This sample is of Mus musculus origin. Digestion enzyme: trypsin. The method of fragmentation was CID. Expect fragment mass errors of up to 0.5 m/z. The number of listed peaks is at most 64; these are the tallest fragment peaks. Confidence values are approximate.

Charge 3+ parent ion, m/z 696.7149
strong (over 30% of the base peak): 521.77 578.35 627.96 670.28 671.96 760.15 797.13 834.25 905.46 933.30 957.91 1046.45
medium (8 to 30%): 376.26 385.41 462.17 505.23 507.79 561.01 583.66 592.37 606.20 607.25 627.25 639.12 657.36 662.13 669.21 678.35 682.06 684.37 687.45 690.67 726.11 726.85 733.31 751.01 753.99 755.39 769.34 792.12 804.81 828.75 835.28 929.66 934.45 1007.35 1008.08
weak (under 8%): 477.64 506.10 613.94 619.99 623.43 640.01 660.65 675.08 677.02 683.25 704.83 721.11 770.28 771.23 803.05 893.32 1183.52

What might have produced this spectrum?
[TMT6plex]-SFQEALHLVTATVGTER
Posterior probability: 99%

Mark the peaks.
- y4, 462.17
- b7(2+), 521.77
- y5, 561.01
- b8(2+), 578.35
- y11(2+) or b3, 592.37
- b9(2+), 627.96
- y6, 662.13
- b10(2+), 678.35
- y13(2+), 684.37
- precursor-H2O(3+), 690.67
- b11-H2O(2+), 704.83
- b4, 721.11
- y7, 733.31
- b12-H2O(2+), 755.39
- b5, 792.12
- y8, 834.25
- y8 13C, 835.28
- b6, 905.46
- y9, 933.30
- y9 13C, 934.45
- b16(2+), 957.91
- y10, 1046.45
- y11, 1183.52

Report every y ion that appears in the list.
y4, y5, y6, y7, y8, y9, y10, y11 and y13.